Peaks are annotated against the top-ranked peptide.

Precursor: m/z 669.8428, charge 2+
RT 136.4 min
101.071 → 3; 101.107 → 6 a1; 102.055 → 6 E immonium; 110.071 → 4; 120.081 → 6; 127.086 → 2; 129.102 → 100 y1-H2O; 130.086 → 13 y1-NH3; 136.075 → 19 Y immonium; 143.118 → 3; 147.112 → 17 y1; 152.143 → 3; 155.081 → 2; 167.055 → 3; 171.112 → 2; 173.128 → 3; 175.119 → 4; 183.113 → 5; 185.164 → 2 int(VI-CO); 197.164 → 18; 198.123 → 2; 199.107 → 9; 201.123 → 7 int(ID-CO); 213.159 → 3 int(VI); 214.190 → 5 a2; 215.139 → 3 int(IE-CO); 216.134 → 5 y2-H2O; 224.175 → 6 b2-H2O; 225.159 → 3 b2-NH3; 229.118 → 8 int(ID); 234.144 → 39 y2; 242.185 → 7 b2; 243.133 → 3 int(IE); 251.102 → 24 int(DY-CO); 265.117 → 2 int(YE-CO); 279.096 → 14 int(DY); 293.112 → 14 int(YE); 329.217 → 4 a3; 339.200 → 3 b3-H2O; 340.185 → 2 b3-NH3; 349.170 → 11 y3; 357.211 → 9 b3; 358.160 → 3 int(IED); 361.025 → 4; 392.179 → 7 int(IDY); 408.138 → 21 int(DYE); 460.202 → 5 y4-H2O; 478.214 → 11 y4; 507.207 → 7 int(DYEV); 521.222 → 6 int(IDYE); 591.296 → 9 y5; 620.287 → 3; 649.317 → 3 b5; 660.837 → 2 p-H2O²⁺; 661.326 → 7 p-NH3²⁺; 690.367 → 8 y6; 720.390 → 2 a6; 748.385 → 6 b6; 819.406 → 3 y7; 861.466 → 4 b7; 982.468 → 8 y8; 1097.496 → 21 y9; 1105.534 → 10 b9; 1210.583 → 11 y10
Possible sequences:
- KIDYEVIEDSK | 99%
PTMs: none | Calculated mass: 1337.6715 Da

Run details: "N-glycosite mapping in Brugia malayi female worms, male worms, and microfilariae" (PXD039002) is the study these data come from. The sample comes from Brugia malayi. Experimental condition: material: whole worms; time: adult male; treatment: PNGase F deglycosylation in 18O water; extract: total tryptic peptides (no enrichment). The enzyme used for digestion was trypsin. The measurements were made on Q Exactive.